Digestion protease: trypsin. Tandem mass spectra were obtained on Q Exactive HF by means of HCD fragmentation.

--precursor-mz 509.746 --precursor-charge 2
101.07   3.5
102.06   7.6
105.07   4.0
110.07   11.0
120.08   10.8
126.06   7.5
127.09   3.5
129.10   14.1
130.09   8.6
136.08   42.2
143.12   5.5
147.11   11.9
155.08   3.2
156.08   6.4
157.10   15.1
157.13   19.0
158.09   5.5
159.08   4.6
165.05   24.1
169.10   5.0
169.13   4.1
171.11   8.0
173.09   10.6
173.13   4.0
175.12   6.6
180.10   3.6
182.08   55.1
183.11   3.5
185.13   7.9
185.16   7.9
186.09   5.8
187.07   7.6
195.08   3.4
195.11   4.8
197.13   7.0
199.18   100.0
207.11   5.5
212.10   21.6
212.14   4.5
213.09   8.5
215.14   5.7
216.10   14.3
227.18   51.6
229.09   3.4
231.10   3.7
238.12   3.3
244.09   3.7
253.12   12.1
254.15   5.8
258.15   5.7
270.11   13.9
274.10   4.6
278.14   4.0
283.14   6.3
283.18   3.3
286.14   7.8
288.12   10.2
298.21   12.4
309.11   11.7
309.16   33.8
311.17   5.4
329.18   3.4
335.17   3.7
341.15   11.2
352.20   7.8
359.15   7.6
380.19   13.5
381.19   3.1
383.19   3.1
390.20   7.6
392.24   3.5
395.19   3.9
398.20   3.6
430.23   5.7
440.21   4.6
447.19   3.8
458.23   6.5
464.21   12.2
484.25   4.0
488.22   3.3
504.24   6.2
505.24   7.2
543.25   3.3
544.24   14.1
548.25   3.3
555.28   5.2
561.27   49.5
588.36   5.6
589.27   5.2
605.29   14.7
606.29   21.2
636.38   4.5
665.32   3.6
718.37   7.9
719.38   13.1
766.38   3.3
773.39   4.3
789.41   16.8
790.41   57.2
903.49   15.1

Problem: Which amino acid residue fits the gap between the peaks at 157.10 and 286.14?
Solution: The difference is 129.04, which corresponds to glutamate (E), residue mass 129.04.

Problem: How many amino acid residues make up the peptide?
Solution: Residues: 10.

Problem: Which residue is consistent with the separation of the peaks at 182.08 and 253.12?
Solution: The residue mass of alanine (A) is 71.04, which matches the gap of 71.04.

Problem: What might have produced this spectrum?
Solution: VGETAPPNAY (prob. 0.99)

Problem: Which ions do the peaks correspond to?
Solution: y1 (182.08), y2 (253.12), y4 (464.21), y5 (561.27), b2 (157.10), b3 (286.14), b5 (458.23), b6 (555.28), b8 (766.38), y4-NH3 (447.19), y5-NH3 (544.24), b5-H2O (440.21), a2 (129.10), a3 (258.15), a5 (430.23), int. GET-H2O (270.11), int. PNA (283.14), int. GET (288.12), int. PPN (309.16), int. GETA (359.15), int. APPN (380.19), E immonium (102.06), Y immonium (136.08)